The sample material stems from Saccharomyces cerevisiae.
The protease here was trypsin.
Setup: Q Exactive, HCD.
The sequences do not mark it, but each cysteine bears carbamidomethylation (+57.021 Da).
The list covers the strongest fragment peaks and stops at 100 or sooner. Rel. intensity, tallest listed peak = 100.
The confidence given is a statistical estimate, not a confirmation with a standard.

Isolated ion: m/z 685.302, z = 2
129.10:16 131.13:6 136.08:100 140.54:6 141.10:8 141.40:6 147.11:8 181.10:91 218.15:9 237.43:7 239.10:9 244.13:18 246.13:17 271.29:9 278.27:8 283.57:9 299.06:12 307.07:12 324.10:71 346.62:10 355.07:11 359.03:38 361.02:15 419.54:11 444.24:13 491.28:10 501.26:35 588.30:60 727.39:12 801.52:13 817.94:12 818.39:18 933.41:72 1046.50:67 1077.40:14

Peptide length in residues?
A total of 12 residues.

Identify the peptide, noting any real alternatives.
YCLDTESGPEAK [0.99]

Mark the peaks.
y1-H2O = 129.10 | immonium Y = 136.08 | y1 = 147.11 | y2 = 218.15 | b2 = 324.10 | y4 = 444.24 | y5 = 501.26 | y6 = 588.30 | y8 = 818.39 | y9 = 933.41 | y10 = 1046.50